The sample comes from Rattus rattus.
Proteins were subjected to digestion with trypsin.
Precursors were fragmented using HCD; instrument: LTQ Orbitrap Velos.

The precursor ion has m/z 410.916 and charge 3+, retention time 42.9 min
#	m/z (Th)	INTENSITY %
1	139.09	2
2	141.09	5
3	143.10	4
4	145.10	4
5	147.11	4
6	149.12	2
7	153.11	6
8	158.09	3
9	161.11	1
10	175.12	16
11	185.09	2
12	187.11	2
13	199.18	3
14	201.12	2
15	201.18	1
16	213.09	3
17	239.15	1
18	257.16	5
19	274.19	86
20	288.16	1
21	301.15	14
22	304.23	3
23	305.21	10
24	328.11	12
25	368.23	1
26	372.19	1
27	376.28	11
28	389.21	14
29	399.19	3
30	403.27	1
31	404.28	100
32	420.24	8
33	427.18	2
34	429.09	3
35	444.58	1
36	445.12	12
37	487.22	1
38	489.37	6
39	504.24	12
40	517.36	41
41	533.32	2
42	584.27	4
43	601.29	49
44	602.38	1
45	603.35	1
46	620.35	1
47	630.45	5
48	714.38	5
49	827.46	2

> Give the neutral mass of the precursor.
Neutral mass = 3 × (m/z − 1.00728) = 1229.726 Da.

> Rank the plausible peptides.
(+304.21)-VILPDDVR (confidence 99%)

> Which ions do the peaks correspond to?
404.28 is b1; 274.19 is y2; 601.29 is y5; 517.36 is b2; 175.12 is y1; 389.21 is y3; 301.15 is y5^2+; 328.11 is PDD internal; 504.24 is y4; 376.28 is a1; 305.21 is intact tag; 489.37 is a2; 630.45 is b3; 714.38 is y6; 257.16 is y2-NH3; 584.27 is y5-NH3; 158.09 is y1-NH3; 213.09 is PD internal; 185.09 is PD-CO internal; 427.18 is PDDV internal; 827.46 is y7; 372.19 is y3-NH3; 487.22 is y4-NH3

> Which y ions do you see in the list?
y1, y2, y3, y4, y5, y6 and y7.

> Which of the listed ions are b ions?
b1, b2 and b3.

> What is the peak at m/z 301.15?
mz=301.15; ion=y5^2+; description=the last 5 residues (PDDVR), charge 2+